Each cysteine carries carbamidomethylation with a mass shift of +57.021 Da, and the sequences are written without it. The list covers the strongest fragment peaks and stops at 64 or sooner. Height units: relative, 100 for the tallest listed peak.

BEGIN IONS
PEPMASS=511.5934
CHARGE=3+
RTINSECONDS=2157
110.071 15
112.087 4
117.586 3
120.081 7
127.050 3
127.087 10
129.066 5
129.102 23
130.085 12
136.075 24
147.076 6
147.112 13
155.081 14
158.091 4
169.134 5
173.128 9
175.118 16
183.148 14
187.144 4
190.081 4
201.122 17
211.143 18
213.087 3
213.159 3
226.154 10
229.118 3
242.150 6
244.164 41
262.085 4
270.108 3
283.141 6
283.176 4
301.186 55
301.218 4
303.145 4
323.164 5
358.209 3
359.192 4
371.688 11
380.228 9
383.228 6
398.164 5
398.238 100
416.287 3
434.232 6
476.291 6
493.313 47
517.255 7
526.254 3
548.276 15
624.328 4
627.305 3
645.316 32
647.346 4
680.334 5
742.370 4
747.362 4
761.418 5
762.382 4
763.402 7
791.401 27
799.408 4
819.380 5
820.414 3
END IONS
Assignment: YRLDVSGPPGDQTK 90%
Mods: none | Molecular formula: C66H105N19O23 | Theoretical neutral mass: 1531.7631 Da | Precursor mass error: -3.1 ppm | Share of listed intensity explained: 29% | Cleavages seen: 5 of 13 | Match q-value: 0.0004 | Protein: Outer membrane lipoprotein-sorting protein (NITMOv2_1466, A0A0K2GAB4) | Location: 183-196 | Taxon: Nitrospira moscoviensis | Measured neutral mass: 1531.758 Da | Residues the ladder does not order: Y1-D4, S6-G7, P9-T13
Identified fragments:
mz,ion
645.316,y6+
791.401,b7+
136.075,imm(Y)
129.102,y1-H2O+
548.276,b4+
147.112,y1+
130.085,y1-NH3+
371.688,y7++
763.402,a7+
323.164,y6++
398.164,internal PGDQ
742.370,y7+
647.346,b5+
112.087,imm(R-NH3)
303.145,b2-NH3+
359.192,y3-NH3+
627.305,y6-H2O+
358.209,y3-H2O+
270.108,internal PGD

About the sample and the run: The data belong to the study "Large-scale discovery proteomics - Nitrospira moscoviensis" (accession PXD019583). Biological source: Nitrospira moscoviensis. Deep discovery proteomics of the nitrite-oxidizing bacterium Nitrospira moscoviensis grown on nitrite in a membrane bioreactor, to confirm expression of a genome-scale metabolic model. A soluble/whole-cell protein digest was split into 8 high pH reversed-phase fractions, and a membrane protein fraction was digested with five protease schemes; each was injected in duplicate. Sample details: run type: fraction series; strain: M-1; genome: NZ_CP011801.1; material: cells; medium: NOB mineral salts medium with nitrite; setting: membrane bioreactor, steady state; extract: soluble protein fraction, high pH reversed-phase fractionated; fraction: high pH fraction 3. For digestion, trypsin was used. Instrument | Q Exactive.